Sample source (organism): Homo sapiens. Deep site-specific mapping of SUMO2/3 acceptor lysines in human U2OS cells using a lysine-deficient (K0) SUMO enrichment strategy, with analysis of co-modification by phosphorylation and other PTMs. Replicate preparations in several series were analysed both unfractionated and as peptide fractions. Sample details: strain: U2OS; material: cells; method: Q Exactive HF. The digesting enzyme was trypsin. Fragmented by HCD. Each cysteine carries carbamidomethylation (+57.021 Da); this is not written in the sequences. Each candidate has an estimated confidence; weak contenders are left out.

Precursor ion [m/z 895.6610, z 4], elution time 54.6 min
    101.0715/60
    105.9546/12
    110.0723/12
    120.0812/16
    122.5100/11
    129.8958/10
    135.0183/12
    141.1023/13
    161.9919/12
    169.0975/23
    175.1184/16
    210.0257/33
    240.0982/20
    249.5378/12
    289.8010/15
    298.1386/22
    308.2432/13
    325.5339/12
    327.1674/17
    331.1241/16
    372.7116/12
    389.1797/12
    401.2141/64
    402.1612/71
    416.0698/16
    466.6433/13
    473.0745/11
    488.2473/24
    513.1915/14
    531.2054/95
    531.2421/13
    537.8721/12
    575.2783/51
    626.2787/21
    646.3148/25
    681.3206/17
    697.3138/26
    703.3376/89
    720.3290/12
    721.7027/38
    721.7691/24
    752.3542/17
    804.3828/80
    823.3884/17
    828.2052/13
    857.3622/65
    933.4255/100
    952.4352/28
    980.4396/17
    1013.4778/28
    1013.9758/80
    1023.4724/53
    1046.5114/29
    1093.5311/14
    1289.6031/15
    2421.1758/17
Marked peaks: 175.1184 y1 +R | 401.2141 y3 +PE | 488.2473 y4 +S | 575.2783 y5 +S | 646.3148 y6 +A | 703.3376 y7 +G | 804.3828 y8 +T | 933.4255 y9 +E | 1046.5114 y10 +L | 1013.4778 y20^2+ | 331.1241 b3 +DSQ | 402.1612 b4 +A | 531.2054 b5 +E | 857.3622 b8 +PTQ | 513.1915 b5-H2O | 141.1023 internal-AP-CO | 169.0975 internal-AP | 298.1386 internal-AEP | 327.1674 internal-PTQ | 626.2787 internal-PEQAAE | 681.3206 internal-PTQPEQ | 101.0715 immonium Q | 1013.9758 y20^2+ isotope
Top hit: DSQAEPTQPEQAAEAPAEGGPQTNQLETGASSPER as its M+1 isotope
Match probability: 0.60
Also possible: DSQAEPTQPEQAAEAPAEGGPQTN[+0.9840]QLETGASSPER, probability 0.15; DSQAEPTQPEQAAEAPAEGGPQTNQ[+0.9840]LETGASSPER, probability 0.10
Species: Homo sapiens
Precursor neutral mass: 3578.615 Da (M+1 peak)